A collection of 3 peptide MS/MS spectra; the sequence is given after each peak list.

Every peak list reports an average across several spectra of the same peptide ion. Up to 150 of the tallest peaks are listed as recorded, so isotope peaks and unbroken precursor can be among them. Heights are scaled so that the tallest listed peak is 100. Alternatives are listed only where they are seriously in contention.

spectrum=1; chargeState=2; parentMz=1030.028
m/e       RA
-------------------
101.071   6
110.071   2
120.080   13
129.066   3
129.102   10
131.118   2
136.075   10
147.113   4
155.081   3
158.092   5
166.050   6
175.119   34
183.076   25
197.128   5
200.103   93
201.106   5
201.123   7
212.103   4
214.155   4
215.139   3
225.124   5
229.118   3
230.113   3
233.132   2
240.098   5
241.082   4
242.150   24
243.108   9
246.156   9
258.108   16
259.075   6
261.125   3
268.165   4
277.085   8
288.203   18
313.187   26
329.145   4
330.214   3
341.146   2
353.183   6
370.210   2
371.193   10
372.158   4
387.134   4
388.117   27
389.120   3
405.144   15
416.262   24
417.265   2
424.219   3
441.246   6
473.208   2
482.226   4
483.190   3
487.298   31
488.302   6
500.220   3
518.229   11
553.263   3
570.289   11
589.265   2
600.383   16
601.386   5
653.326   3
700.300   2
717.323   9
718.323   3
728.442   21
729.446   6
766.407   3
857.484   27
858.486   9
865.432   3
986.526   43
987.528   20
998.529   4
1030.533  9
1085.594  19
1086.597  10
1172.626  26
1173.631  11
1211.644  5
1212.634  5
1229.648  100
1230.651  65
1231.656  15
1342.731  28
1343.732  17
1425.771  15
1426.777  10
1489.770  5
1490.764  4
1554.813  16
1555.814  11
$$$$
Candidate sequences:
1. AQIQEM(ox)IGSVEEQLAQLR (99%)
Modifications: oxidation on M6 | Backbone bonds with an ion: 16 of 17 | Protein: Keratin, type I cytoskeletal 14 (KRT14, P02533) | Residues: 371-388
Marked peaks: 1229.648 [y11+], 200.103 [b2+], 1230.651 [y11+ isotope], 986.526 [y8+], 175.119 [y1+], 487.298 [y4+], 1342.731 [y12+], 857.484 [y7+], 313.187 [b3+], 1172.626 [y10+], 183.076 [b2-NH3+], 242.150 [internal QI], 416.262 [y3+], 728.442 [y6+], 987.528 [y8+ isotope], 1085.594 [y9+], 288.203 [y2+], 1343.732 [y12+ isotope], 600.383 [y5+], 258.108 [internal QE], 1554.813 [y14-CH4SO+], 405.144 [internal QEM(ox)], 1425.771 [y13-CH4SO+], 1231.656 [y11+ 2nd isotope], 570.289 [b5+], 1173.631 [y10+ isotope], 518.229 [internal IQEM(ox)], 1555.814 [y14-CH4SO+ isotope], 1086.597 [y9+ isotope], 371.193 [internal IQE], 1426.777 [y13-CH4SO+ isotope], 717.323 [b6+], 858.486 [y7+ isotope], 277.085 [internal EM(ox)], 201.123 [internal VE-CO], 729.446 [y6+ isotope], 441.246 [b4+], 259.075 [internal EM(ox)-H2O], 353.183 [internal IQE-H2O], 101.071 [imm(Q)], 488.302 [y4+ isotope], 240.098 [internal QE-H2O], 601.386 [y5+ isotope], 1489.770 [y13+], 201.106 [b2+ isotope], 158.092 [y1-NH3+], 1212.634 [y11-H2O+ isotope], 1211.644 [y11-H2O+], 214.155 [internal QI-CO], 1490.764 [y13+ isotope], 387.134 [internal QEM(ox)-H2O], 718.323 [b6+ isotope], 424.219 [b4-NH3+], 261.125 [internal M(ox)I], 553.263 [b5-NH3+], 229.118 [internal VE], 865.432 [y15-NH3++], 766.407 [b7-CH4SO+], 653.326 [b6-CH4SO+], 230.113 [internal QE-CO], 370.210 [internal QIQ], 417.265 [y3+ isotope], 700.300 [b6-NH3+], 233.132 [internal M(ox)I-CO]

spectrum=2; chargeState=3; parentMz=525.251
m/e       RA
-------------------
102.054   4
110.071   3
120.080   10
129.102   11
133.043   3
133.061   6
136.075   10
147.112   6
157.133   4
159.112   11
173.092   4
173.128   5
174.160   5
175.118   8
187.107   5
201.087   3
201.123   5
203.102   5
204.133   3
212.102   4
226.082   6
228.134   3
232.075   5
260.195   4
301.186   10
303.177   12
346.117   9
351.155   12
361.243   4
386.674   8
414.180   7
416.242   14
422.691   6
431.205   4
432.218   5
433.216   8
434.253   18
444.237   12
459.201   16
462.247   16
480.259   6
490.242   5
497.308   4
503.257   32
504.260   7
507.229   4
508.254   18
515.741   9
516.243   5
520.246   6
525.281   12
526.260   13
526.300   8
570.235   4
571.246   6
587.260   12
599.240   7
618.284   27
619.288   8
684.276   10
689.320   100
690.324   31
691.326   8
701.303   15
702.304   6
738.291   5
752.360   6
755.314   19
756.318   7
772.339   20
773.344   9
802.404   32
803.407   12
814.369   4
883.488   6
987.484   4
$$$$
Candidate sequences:
1. C(cam)ANLQNAIADAEQR (99%)
Modifications: carbamidomethylation on C1 | Backbone bonds with an ion: 12 of 13 | Protein: Keratin, type II cytoskeletal 5 (KRT5, P13647) | Residues: 407-420
Marked peaks: 689.320 [y6+], 503.257 [y4+], 802.404 [y7+], 690.324 [y6+ isotope], 618.284 [y5+], 772.339 [b7+], 755.314 [b7-NH3+], 459.201 [b4+], 701.303 [b6+], 803.407 [y7+ isotope], 587.260 [b5+], 303.177 [y2+], 684.276 [b6-NH3+], 346.117 [b3+], 773.344 [b7+ isotope], 691.326 [y6+ 2nd isotope], 175.118 [y1+], 619.288 [y5+ isotope], 756.318 [b7-NH3+ isotope], 504.260 [y4+ isotope], 702.304 [b6+ isotope], 432.218 [y3+], 232.075 [b2+], 431.205 [a4+], 987.484 [y9+], 102.054 [imm(E)], 570.235 [b5-NH3+], 173.092 [internal AE-CO], 201.087 [internal AE], 228.134 [internal NL], 133.043 [a1+]

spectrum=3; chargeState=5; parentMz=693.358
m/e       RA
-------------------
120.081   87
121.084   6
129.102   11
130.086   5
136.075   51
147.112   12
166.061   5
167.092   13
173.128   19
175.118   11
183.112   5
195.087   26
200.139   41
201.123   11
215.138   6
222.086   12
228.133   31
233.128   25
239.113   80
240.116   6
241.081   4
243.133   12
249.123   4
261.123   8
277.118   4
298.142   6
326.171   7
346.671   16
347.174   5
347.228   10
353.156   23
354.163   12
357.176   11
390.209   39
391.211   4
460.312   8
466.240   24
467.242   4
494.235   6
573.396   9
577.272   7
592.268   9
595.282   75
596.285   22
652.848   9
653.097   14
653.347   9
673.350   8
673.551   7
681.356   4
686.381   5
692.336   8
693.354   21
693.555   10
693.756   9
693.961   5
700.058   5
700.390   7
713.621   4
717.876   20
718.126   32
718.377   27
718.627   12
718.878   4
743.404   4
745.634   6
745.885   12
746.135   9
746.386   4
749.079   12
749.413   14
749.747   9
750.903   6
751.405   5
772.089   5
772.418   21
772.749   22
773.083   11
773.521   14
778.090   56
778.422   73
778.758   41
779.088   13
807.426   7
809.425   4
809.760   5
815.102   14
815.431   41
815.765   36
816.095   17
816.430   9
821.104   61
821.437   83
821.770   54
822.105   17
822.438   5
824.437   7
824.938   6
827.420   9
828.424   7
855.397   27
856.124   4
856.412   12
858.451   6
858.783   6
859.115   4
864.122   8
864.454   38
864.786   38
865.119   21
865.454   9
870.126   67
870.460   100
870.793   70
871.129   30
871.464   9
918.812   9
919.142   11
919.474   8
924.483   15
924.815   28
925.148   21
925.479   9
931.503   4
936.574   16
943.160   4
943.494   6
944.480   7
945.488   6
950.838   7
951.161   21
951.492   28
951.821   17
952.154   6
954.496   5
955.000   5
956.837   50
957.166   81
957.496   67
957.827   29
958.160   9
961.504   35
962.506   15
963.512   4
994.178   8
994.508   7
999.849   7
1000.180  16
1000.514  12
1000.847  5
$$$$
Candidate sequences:
1. THNLEPYFESFINNLRRRVDQLKSDQSR (99%)
Modifications: none | Backbone bonds with an ion: 14 of 27 | Protein: Keratin, type II cytoskeletal 1 (KRT1, P04264) | Residues: 224-251
Marked peaks: 870.460 [y21+++ isotope], 120.081 [imm(F)], 821.437 [y20+++ isotope], 957.166 [y23+++ isotope], 239.113 [b2+], 595.282 [b5+], 778.422 [y19+++ isotope], 870.793 [y21+++ 2nd isotope], 870.126 [y21+++], 957.496 [y23+++ 2nd isotope], 821.104 [y20+++], 778.090 [y19+++], 821.770 [y20+++ 2nd isotope], 136.075 [imm(Y)], 956.837 [y23+++], 200.139 [internal NL-CO], 778.758 [y19+++ 2nd isotope], 815.431 [y7-H2O+], 390.209 [y3+], 961.504 [y8+], 228.133 [internal NL], 871.129 [y21+++ 3rd isotope], 957.827 [y23+++ 3rd isotope], 924.815 [y22+++ isotope], 855.397 [b7+], 233.128 [internal PY-CO], 466.240 [b4+], 353.156 [b3+], 596.285 [b5+ isotope], 693.354 [precursor^5], 925.148 [y22+++ 2nd isotope], 822.105 [y20+++ 3rd isotope], 1000.180 [y24+++ isotope], 346.671 [b6++], 924.483 [y22+++], 962.506 [y8+ isotope], 749.413 [y18+++ isotope], 779.088 [y19+++ 3rd isotope], 243.133 [internal LE], 354.163 [b3+ isotope], 856.412 [b7+ isotope], 749.079 [y18+++], 1000.514 [y24+++ 2nd isotope], 175.118 [y1+], 357.176 [internal NLE], 693.555 [precursor^5 isotope], 816.430 [y7-H2O+ isotope], 925.479 [y22+++ 3rd isotope], 592.268 [y5+], 693.756 [precursor^5 2nd isotope], 749.747 [y18+++ 2nd isotope], 261.123 [internal PY], 944.480 [y8-NH3+], 700.390 [y17+++ isotope], 577.272 [b5-H2O+], 999.849 [y24+++], 215.138 [internal LE-CO], 945.488 [y8-NH3+ isotope], 240.116 [b2+ isotope], 494.235 [internal HNLE], 298.142 [b5++], 121.084 [imm(F) isotope], 347.174 [b6++ isotope], 700.058 [y17+++], 1000.847 [y24+++ 3rd isotope], 693.961 [precursor^5 3rd isotope], 277.118 [internal FE], 391.211 [y3+ isotope], 963.512 [y8+ 2nd isotope], 249.123 [internal FE-CO], 467.242 [b4+ isotope]

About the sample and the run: Biological source: Homo sapiens. The fragments were produced by HCD.